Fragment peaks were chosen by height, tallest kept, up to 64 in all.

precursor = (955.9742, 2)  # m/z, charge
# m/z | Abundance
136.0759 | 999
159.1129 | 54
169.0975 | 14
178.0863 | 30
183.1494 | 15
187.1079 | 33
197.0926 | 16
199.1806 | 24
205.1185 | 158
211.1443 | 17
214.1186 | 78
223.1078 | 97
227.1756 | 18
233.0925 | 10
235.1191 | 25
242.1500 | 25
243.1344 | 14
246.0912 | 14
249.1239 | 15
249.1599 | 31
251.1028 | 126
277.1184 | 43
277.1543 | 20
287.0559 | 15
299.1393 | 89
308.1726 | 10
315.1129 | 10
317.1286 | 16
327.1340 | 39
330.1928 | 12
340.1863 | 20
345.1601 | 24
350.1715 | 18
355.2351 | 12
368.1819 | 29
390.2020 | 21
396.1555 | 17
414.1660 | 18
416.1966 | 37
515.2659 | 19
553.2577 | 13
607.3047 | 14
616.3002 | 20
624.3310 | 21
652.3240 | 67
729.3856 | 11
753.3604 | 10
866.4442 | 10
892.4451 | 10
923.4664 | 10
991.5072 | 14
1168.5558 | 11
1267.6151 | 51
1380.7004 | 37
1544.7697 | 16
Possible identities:
1) VNMAVHPLEFELYYSV, confident
Formula: C90H131N19O25S | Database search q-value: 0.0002 | Precursor neutral mass: 1909.934 Da | Stretches of unproven order: V1-N2, P7-E9, F10-E11, S15-V16
Fragment annotation: 136.0759 [imm(Y)], 183.1494 [PL-CO internal], 187.1079 [y2-H2O], 197.0926 [b2-NH3], 205.1185 [y2], 211.1443 [PL internal], 214.1186 [b2], 223.1078 [YS-CO internal], 233.0925 [YS-H2O internal], 235.1191 [HP internal], 243.1344 [LE internal], 246.0912 [NM internal], 249.1239 [EF-CO internal], 249.1599 [LY-CO internal], 251.1028 [YS internal], 277.1184 [EF internal], 277.1543 [LY internal], 299.1393 [YY-CO internal], 308.1726 [AVH internal], 317.1286 [NMA internal], 327.1340 [YY internal], 340.1863 [PLE internal], 345.1601 [b3], 350.1715 [y3-H2O], 368.1819 [y3], 390.2020 [LEF internal], 396.1555 [YYS-H2O internal], 414.1660 [YYS internal], 416.1966 [b4], 515.2659 [b5], 616.3002 [PLEFE internal], 624.3310 [a6], 652.3240 [b6], 729.3856 [PLEFEL internal], 991.5072 [b9], 1267.6151 [b11], 1380.7004 [b12]

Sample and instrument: The biological material was derived from Vibrio anguillarum. Digestion: trypsin. Fragmentation by HCD; spectra measured on Q Exactive.